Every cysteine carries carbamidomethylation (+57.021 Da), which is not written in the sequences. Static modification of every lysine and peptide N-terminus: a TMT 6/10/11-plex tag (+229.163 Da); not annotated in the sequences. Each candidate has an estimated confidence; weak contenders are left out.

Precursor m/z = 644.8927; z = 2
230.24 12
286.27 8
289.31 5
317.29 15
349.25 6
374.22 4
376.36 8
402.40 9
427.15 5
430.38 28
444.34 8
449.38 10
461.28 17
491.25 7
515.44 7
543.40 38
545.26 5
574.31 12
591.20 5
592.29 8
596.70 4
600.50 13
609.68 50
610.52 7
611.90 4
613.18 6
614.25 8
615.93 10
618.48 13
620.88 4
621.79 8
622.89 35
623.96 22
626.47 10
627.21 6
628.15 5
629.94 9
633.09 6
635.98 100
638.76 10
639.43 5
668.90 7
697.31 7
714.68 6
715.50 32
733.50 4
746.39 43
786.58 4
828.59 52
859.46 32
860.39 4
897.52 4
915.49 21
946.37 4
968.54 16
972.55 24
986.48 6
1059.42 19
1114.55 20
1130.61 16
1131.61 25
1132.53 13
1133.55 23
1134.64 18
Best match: SLLTAISAQR
Est. probability: 99%
PTMs: only the fixed ones
Molecular formula: C53[13C]4H102N15[15N]O17
Error: -0.4 ppm
Explained intensity: 54%
Cleavages seen: 8 of 9
Source protein: Cadherin EGF LAG seven-pass G-type receptor 2 (Celsr2, Q9R0M0)
Observed mass: 1287.771 Da
Order not shown by the fragments: T4-A5
Fragment matches:
| m/z | ion |
|---|---|
| 286.27 | y2-NH3 |
| 289.31 | a1 |
| 317.29 | b1 |
| 374.22 | y3 |
| 402.40 | a2 |
| 430.38 | b2 |
| 444.34 | y4-NH3 |
| 461.28 | y4 |
| 515.44 | a3 |
| 543.40 | b3 |
| 574.31 | y5 |
| 626.47 | b4-H2O |
| 635.98 | parent-H2O++ |
| 715.50 | b5 |
| 746.39 | y7 |
| 828.59 | b6 |
| 859.46 | y8 |
| 860.39 | y8 M+1 |
| 897.52 | b7-H2O |
| 915.49 | b7 |
| 968.54 | b8-H2O |
| 972.55 | y9 |
| 986.48 | b8 |
| 1114.55 | b9 |

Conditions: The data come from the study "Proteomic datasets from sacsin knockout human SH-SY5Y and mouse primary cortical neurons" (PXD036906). Organism: Mus musculus. enzyme=trypsin. Precursors were fragmented using CID. Fragments were measured at unit resolution, so match them within 0.5 m/z.